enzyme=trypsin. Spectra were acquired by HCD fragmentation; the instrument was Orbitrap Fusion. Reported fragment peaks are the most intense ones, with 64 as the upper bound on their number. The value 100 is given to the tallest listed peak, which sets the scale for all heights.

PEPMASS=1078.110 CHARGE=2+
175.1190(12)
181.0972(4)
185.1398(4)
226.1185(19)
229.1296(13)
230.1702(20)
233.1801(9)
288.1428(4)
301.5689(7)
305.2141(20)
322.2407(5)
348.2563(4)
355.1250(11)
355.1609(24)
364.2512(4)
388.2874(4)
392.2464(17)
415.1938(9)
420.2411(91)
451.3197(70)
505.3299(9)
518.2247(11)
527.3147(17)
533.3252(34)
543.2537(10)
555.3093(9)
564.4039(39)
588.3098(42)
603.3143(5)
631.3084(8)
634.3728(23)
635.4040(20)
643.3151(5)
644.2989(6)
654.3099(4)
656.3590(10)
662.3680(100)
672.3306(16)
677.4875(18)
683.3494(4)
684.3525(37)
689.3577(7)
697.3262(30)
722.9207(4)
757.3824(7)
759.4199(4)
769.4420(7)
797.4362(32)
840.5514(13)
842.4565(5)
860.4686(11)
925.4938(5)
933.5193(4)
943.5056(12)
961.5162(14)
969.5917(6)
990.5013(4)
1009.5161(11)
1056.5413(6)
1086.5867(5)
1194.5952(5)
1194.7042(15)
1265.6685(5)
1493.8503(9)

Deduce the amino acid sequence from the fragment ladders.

The precursor sits at m/z 1078.110 with charge 2+, so the neutral mass is 2154.205 Da.

y series, C-terminal residue first, counted from water plus a proton (19.018):
y1 451.3197: +432.3019 = K(+304.21)
y2 564.4039: +113.0842 = L/I
y3 677.4875: +113.0836 = L/I
y4 840.5514: +163.0639 = Y
y5 969.5917: +129.0403 = E
y7 1194.7042: +225.1125 = a gap, perhaps P + Q
y 1493.8503: +299.1461 = a gap, perhaps L/I + W
Difference between MH+ and the last y ion: 661.36 = a gap, left open

Starting from a proton (1.007), the b series reads from the N-terminus:
b1 420.2411: +419.2338 = D with the terminal +304.21
b2 533.3252: +113.0841 = L/I
b3 662.3680: +129.0428 = E
b4 759.4199: +97.0519 = P
b5 860.4686: +101.0487 = T
b6 961.5162: +101.0476 = T

From these steps alone: [+304.2071]-DLEPTT(225.1125 Da)EYLLK[+304.2071]. L stands for leucine or isoleucine, which have the same mass.

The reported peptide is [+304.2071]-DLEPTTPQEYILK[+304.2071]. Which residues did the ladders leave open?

PQ weighs 225.111, for the gap of 225.1125.
Calculated mass 2154.207 Da; observed 2154.205 Da.

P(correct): 99%
Marked peaks:
226.1185 int. PQ
305.2141 tag ion
355.1609 int. PQE
392.2464 a1
420.2411 b1
451.3197 y1
505.3299 a2
518.2247 int. PQEY
533.3252 b2
564.4039 y2
631.3084 int. PQEYI
634.3728 a3
654.3099 int. PTTPQE
662.3680 b3
677.4875 y3
759.4199 b4
840.5514 y4
842.4565 b5-H2O
860.4686 b5
933.5193 a6
943.5056 b6-H2O
961.5162 b6
969.5917 y5
1194.7042 y7
1493.8503 y10